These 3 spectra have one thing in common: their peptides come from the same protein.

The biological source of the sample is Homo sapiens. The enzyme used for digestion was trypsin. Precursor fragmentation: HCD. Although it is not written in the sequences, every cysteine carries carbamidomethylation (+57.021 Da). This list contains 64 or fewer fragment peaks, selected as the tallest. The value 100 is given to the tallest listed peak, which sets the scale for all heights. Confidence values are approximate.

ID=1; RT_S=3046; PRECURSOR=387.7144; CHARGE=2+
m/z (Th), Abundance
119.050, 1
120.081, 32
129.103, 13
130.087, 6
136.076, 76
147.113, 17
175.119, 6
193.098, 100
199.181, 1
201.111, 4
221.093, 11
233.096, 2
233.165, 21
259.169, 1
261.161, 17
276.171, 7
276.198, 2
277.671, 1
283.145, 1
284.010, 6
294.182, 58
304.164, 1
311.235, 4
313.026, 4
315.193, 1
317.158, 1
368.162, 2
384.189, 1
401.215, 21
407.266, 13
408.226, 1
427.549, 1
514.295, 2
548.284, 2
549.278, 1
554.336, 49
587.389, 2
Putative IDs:
1. GYFIFK | 85%
Peaks accounted for: y(1) +K at 147.113, y(2) +F at 294.182, y(3) +I at 407.266, y(4) +F at 554.336, y(4)++ at 277.671, b(2) +GY at 221.093, b(3) +F at 368.162, y(1)-H2O at 129.103, y(1)-NH3 at 130.087, y(2)-H2O at 276.171, a(2) at 193.098, int(FI-CO) at 233.165, int(FI) at 261.161, int(FIF) at 408.226, imm F at 120.081, imm Y at 136.076

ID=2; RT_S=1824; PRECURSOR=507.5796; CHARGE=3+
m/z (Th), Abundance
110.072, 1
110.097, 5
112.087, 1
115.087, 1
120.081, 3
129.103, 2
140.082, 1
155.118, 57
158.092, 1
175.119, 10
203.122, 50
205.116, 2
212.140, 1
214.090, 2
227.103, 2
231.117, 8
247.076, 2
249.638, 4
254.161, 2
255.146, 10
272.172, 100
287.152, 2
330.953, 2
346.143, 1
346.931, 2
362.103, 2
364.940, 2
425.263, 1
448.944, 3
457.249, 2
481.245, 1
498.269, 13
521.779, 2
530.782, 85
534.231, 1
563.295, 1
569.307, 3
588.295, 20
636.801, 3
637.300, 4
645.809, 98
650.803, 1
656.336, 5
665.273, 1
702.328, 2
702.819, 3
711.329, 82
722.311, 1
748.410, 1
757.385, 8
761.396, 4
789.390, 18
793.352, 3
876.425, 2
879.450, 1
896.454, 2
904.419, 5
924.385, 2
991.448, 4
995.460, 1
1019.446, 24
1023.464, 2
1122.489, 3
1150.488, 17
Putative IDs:
1. VMDDFRTSAPEPR | 99%
Peaks accounted for: y(1) +R at 175.119, y(2) +P at 272.172, y(4) +PE at 498.269, y(4)++ at 249.638, y(5) +A at 569.307, y(6) +S at 656.336, y(7) +T at 757.385, y(8)++ +R at 457.249, y(9)++ +F at 530.782, y(10)++ +D at 588.295, y(11)++ +D at 645.809, y(12)++ +M at 711.329, b(2) +VM at 231.117, b(3) +D at 346.143, b(9) at 1023.464, y(1)-NH3 at 158.092, y(2)-H2O at 254.161, y(2)-NH3 at 255.146, y(4)-NH3 at 481.245, y(8)-NH3 at 896.454, y(9)-H2O++ at 521.779, y(11)-H2O++ at 636.801, y(11)-NH3++ at 637.300, y(12)-H2O++ at 702.328, y(12)-NH3++ at 702.819, a(2) at 203.122, a(9) at 995.460, int(PE) at 227.103, int(MD) at 247.076, int(MDD) at 362.103, int(DDFR) at 534.231, imm R-NH3 at 112.087, imm F at 120.081

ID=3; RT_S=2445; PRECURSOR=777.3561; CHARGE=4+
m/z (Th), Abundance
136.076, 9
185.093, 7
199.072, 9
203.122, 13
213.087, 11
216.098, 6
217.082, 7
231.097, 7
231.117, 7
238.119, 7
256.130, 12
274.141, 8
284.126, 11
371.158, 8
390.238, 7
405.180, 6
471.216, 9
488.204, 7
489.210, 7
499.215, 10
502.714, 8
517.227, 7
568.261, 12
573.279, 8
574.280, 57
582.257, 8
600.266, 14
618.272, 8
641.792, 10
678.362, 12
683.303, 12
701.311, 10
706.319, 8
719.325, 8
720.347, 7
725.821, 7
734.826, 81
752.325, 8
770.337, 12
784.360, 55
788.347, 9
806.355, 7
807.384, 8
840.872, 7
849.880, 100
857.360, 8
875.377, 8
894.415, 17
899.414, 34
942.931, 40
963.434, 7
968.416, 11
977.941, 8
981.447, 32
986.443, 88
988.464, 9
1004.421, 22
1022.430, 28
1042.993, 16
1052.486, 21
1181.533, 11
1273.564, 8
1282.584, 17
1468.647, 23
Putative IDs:
1. ETASQTTSSEISSVMVGETEASSSSQDKDK | 99%
Peaks accounted for: y(3) +KDK at 390.238, y(6) +SQD at 720.347, y(7) +S at 807.384, y(8) +S at 894.415, y(9) +S at 981.447, y(10) +A at 1052.486, y(11) +E at 1181.533, y(12) +T at 1282.584, y(12)++ at 641.792, y(13)++ +E at 706.319, y(13)+++ at 471.216, y(14) +G at 1468.647, y(14)++ at 734.826, y(15)++ +V at 784.360, y(16)++ +M at 849.880, y(17)++ +V at 899.414, y(18)++ +S at 942.931, y(19)++ +S at 986.443, y(20)++ +I at 1042.993, b(2) +ET at 231.097, b(5) +ASQ at 517.227, b(6) +T at 618.272, b(7) +T at 719.325, b(8) +S at 806.355, b(10) +SE at 1022.430, y(9)-H2O at 963.434, y(11)-H2O++ at 582.257, y(14)-H2O++ at 725.821, y(16)-H2O++ at 840.872, y(19)-NH3++ at 977.941, b(2)-H2O at 213.087, b(3)-H2O at 284.126, b(4)-H2O at 371.158, b(5)-H2O at 499.215, b(6)-H2O at 600.266, b(7)-H2O at 701.311, b(8)-H2O at 788.347, b(9)-H2O at 875.377, b(10)-H2O at 1004.421, a(3) at 274.141, int(SE-H2O) at 199.072, int(VM-CO) at 203.122, int(SQ) at 216.098, int(SE) at 217.082, int(VM) at 231.117, int(SSVM) at 405.180

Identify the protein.
Serine/threonine-protein phosphatase 4 regulatory subunit 2 (PPP4R2, Q9NY27).

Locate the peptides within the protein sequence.
GYFIFK (47-52), VMDDFRTSAPEPR (56-68), ETASQTTSSEISSVMVGETEASSSSQDKDK (258-287).

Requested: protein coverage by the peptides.
covered=49; length=417 residues; coverage=12%